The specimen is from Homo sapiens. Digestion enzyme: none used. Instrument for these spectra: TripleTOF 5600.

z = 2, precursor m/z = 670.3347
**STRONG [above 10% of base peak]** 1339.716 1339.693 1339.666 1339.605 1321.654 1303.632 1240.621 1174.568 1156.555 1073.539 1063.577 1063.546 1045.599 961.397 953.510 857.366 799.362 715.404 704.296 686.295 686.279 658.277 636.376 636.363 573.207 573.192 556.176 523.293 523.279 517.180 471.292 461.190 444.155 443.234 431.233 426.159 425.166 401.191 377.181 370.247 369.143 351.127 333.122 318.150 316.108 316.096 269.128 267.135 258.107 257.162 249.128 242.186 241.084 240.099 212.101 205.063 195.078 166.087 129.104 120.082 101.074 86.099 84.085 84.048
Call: EEQGM[Oxidation]ILKQTF (99%)
PTMs: oxidation on M5 | Mass error: +4.4 ppm | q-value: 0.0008 | Protein match: DNA ligase 1 (LIG1, P18858) | Species: Homo sapiens | Neutral mass: 1338.655 Da
Fragment assignments:
y1 166.087
y2 267.135
y4 523.293
y5 636.376
y8 953.510
b6 704.296
b9 1073.539
b10 1174.568
y2-H2O 249.128
y3-H2O 377.181
y9-H2O 1063.577
b2-H2O 241.084
b3-H2O 369.143
b4-H2O 426.159
b5-H2O 573.192
b6-H2O 686.279
b7-H2O 799.362
b10-H2O 1156.555
p 1339.666
GM[Oxidation] internal 205.063
LK internal 242.186
KQ internal 257.162
GM[Oxidation]I internal 318.150
QGM[Oxidation] internal 333.122
LKQ internal 370.247
GM[Oxidation]IL internal 431.233
LKQT internal 471.292
imm L/I 86.099
imm F 120.082